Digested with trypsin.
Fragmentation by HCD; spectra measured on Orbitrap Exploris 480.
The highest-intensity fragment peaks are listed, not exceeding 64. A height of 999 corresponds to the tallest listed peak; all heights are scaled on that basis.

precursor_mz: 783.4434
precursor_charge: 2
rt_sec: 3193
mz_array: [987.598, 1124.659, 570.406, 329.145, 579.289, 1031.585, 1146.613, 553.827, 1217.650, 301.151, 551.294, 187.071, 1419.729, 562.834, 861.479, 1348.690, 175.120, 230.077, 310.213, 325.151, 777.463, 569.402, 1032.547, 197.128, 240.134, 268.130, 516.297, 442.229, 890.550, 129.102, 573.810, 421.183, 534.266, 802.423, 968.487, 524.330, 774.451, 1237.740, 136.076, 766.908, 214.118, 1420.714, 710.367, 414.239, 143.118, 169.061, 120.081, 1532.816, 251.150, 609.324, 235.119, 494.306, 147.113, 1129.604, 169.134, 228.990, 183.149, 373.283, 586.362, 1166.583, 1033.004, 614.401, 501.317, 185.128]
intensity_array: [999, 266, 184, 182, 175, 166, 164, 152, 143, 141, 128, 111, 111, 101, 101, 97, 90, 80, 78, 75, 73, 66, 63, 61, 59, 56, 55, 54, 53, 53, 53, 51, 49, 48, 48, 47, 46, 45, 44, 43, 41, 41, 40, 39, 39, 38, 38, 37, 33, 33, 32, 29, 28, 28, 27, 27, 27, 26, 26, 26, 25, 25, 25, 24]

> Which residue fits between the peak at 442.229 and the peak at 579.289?
For a gap of 137.060, the match is histidine (H), with residue mass 137.059.

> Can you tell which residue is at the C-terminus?
It is arginine (R).

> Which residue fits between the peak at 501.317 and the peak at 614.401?
gap=113.084; residue=leucine or isoleucine (L/I); residue mass=113.084

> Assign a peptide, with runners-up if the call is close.
- GGDVIHPIYIVVAGR - 0.99

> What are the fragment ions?
175.120 y1 | 501.317 y5 | 614.401 y6 | 777.463 y7 | 890.550 y8 | 987.598 y9 | 494.306 y9(2+) | 1124.659 y10 | 562.834 y10(2+) | 1237.740 y11 | 230.077 b3 | 329.145 b4 | 442.229 b5 | 579.289 b6 | 301.151 a4 | 551.294 a6 | 235.119 internal HP | 251.150 internal IH | 586.362 internal PIYIV | 136.076 imm Y

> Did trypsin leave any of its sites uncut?
Missed cleavages: none.